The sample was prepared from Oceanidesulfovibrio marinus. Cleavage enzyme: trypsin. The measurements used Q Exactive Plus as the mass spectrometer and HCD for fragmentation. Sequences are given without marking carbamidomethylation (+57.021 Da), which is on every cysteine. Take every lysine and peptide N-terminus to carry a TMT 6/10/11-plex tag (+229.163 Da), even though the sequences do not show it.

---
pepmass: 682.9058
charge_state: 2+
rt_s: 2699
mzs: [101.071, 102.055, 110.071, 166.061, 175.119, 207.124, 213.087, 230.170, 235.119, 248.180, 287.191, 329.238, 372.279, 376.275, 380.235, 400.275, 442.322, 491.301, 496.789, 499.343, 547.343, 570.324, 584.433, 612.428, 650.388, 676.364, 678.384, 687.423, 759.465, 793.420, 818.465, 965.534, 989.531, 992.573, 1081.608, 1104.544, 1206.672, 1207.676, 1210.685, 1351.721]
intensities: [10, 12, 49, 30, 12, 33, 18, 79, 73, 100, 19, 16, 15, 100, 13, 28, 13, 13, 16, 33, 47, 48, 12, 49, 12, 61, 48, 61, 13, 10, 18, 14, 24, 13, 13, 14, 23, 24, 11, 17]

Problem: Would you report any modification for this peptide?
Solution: No, there is none to report.

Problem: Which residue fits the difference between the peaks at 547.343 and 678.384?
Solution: The gap is 131.041, which matches methionine (M), residue mass 131.040.

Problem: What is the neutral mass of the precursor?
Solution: First m/z − 1.00728, then × 2: 1363.797 Da.

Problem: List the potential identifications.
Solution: GLFMPVDK (confidence 99%)

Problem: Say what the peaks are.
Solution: 230.170 whole tag, 287.191 b1, 372.279 a2, 376.275 y1, 400.275 b2, 491.301 y2, 547.343 b3, 650.388 a4, 678.384 b4, 687.423 y4, 818.465 y5, 965.534 y6, 989.531 b7

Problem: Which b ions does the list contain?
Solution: b1, b2, b3, b4 and b7.

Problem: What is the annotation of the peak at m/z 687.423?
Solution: m/z 687.423 is due to y4, that is, the last 4 residues (PVDK), charge 1+.

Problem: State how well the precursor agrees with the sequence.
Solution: From the calculated m/z, 682.9042, an error of +2.3 ppm follows.

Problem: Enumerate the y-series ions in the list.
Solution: y1, y2, y4, y5 and y6.